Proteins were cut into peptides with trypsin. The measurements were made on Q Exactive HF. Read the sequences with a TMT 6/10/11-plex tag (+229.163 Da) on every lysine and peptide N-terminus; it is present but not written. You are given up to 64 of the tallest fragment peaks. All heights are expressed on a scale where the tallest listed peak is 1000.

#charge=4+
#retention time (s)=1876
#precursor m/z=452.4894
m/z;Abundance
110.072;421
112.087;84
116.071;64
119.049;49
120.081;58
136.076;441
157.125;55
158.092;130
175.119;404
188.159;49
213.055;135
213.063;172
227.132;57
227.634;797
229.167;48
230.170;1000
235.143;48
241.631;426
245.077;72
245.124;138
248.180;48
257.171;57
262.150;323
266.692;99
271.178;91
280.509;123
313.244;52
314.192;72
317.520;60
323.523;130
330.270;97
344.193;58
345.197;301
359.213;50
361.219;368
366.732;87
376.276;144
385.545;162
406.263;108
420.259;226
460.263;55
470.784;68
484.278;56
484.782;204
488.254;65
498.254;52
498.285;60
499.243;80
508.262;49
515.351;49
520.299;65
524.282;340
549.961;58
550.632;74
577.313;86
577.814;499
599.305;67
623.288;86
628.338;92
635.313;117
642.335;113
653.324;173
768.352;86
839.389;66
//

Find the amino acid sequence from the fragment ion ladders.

Neutral precursor mass: 1805.928 Da, from m/z 452.4894 at charge 4+.

y ions: C-terminus first, starting mass water plus a proton (19.018):
y1 175.119: +156.101 = R
y2 262.150: +87.031 = S
y3 361.219: +99.069 = V
y4 524.282: +163.063 = Y
y5 653.324: +129.042 = E
y6 768.352: +115.028 = D
y7 839.389: +71.037 = A
What remains between the final y ion and the whole peptide (MH+)? 967.55 = an open gap

Sequence with mass gaps: [gap 967.55]ADEYVSR.

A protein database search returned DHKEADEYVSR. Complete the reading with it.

- [TMT6plex]-DHK[TMT6plex]E: calculated 967.549, observed 967.55
Peptide mass: 1805.931 Da (calculated).

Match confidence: almost certain
Labelled peaks:
immonium H	110.072
immonium R-17	112.087
immonium Y	136.076
y1-17	158.092
y1	175.119
whole tag	230.170
b2^2+	241.631
internal DE	245.077
y2-17	245.124
y2	262.150
b3^3+	280.509
b4^3+	323.523
y3-17	344.193
b1	345.197
y3	361.219
b6^3+	385.545
b3^2+	420.259
b4^2+	484.782
y10^3+	488.254
b5^2+	520.299
y4	524.282
b6^2+	577.814
y5-18	635.313
b7^2+	642.335
y5	653.324
y6	768.352
y7	839.389